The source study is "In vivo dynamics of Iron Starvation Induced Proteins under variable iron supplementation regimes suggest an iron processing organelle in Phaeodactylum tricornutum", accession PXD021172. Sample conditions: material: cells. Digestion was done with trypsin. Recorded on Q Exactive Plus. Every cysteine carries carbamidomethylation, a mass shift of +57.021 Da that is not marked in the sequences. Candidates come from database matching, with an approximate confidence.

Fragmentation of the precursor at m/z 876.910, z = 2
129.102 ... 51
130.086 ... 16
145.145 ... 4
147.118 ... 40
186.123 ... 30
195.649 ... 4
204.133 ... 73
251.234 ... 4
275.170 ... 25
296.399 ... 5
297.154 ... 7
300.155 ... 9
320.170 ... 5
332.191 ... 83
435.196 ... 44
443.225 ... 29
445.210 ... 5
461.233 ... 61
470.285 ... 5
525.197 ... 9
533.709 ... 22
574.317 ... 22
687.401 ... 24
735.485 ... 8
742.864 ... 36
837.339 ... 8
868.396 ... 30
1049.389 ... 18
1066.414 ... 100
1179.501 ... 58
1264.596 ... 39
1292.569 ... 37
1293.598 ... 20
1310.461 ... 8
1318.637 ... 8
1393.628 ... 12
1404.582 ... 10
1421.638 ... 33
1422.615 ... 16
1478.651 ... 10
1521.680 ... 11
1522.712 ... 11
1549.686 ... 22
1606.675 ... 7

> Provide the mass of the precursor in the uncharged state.
Evaluating 2 × (m/z − 1.00728) gives 1751.805 Da.

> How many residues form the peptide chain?
Number of residues: 16.

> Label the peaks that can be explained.
204.133 y2 +GK, 275.170 y3 +A, 332.191 y4 +G, 461.233 y5 +E, 574.317 y6 +I, 687.401 y7 +L, 320.170 b2 +RY, 435.196 b3 +D, 837.339 b7, 1066.414 b9 +ND, 533.709 b9++, 1179.501 b10 +L, 1478.651 b13 +IEG, 1549.686 b14 +A, 129.102 y1-H2O, 130.086 y1-NH3, 186.123 y2-H2O, 443.225 y5-H2O, 1049.389 b9-NH3, 525.197 b9-NH3++, 1521.680 a14, 868.396 parent-NH3++, 300.155 internal IEG

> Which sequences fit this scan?
RYDSSNNNDLIEGAGK
Probability: 99%